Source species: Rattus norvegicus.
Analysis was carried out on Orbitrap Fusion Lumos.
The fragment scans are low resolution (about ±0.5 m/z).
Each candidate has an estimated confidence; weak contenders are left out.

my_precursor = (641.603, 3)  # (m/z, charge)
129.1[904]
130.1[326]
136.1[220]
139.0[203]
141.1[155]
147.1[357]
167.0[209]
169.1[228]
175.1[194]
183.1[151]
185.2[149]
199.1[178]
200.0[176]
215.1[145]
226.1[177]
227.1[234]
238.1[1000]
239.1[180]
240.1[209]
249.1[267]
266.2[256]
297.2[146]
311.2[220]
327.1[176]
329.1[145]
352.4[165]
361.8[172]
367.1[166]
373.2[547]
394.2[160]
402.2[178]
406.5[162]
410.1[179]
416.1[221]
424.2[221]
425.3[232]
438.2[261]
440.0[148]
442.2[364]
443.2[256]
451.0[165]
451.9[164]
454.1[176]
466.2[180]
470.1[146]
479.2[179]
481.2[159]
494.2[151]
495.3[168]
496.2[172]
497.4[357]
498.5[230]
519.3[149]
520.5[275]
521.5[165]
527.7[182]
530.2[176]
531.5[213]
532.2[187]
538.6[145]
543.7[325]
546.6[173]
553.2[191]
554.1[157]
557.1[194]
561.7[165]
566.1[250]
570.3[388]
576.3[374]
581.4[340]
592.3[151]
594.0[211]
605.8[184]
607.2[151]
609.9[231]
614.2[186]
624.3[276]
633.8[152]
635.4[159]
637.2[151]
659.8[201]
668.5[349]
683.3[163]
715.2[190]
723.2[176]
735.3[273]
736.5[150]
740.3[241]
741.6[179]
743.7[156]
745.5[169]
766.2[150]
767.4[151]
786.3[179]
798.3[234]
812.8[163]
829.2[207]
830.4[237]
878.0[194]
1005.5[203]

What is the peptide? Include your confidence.
S(+79.97)PAEAKS(+79.97)PVEVKS(+79.97)PEK
Probability: 99%

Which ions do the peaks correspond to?
y1-H2O at 129.1; y1 at 147.1; b2-H3PO4 at 167.0; b3-H3PO4 at 238.1; b4-H3PO4 or b7-H3PO4 2+ at 367.1; y3 at 373.2; b5-H3PO4 at 438.2; y4-H3PO4 at 442.2; y10-H3PO4 2+ at 581.4; y5 at 668.5; y6 at 767.4; b8-H3PO4 or y14 2+ at 830.4

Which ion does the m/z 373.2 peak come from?
The peak at m/z 373.2 is y3: the last 3 residues (PEK), charge 1+.